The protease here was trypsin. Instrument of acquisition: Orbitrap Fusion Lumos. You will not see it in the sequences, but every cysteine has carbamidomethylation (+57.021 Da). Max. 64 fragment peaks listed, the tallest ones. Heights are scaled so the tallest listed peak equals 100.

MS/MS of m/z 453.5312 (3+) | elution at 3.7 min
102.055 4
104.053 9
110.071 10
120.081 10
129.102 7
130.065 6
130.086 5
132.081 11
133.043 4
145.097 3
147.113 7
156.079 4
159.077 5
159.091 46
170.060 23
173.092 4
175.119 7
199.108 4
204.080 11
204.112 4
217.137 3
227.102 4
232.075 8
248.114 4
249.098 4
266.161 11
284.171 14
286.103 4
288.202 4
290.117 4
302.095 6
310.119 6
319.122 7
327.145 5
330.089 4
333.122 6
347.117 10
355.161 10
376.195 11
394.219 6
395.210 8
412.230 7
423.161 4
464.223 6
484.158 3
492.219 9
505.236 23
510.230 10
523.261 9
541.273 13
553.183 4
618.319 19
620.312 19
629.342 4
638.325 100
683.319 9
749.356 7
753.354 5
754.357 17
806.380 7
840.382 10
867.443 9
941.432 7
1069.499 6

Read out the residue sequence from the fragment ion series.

The precursor ion at m/z 453.5312 carries charge 3+, so its neutral mass is 1357.572 Da.

Stepping through the y ions from the C-terminus, beginning from water plus a proton (19.018):
y1 147.113: +128.095 = K
y2 284.171: +137.058 = H
y3 412.230: +128.059 = Q
y4 541.273: +129.043 = E
y5 638.325: +97.052 = P
y6 753.354: +115.029 = D
y7 840.382: +87.028 = S
y8 941.432: +101.050 = T
Subtracting the last y ion from MH+: 417.15 = a gap that this step does not resolve

Together the steps give [417.15]TSDPEQHK, with each open stretch written as its mass.

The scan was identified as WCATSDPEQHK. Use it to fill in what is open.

417.15: WC[+57.0215]A, 417.147 by calculation
Its calculated mass is 1357.572 Da, and the precursor gives 1357.572.

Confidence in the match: 99%
Peak annotations: 147.113 (y1+), 284.171 (y2+), 412.230 (y3+), 541.273 (y4+), 638.325 (y5+), 753.354 (y6+), 840.382 (y7+), 941.432 (y8+), 347.117 (b2+), 129.102 (y1-H2O+), 130.086 (y1-NH3+), 266.161 (y2-H2O+), 394.219 (y3-H2O+), 523.261 (y4-H2O+), 620.312 (y5-H2O+), 319.122 (a2+), 145.097 (int. AT-CO), 173.092 (int. AT), 199.108 (int. PE-CO), 204.080 (int. CA-CO), 227.102 (int. PE), 232.075 (int. CA), 333.122 (int. CAT), 355.161 (int. PEQ), 492.219 (int. PEQH), 102.055 (E immonium), 110.071 (H immonium), 133.043 (C(cam) immonium), 159.091 (W immonium)
Probably mixed in: TGMIESNR, charge 2, m/z 454.22; its peaks: 159.077 (b2+), 175.119 (y1+), 290.117 (b3+), 376.195 (y3+), 505.236 (y4+), 618.319 (y5+), 749.356 (y6+), 806.380 (y7+)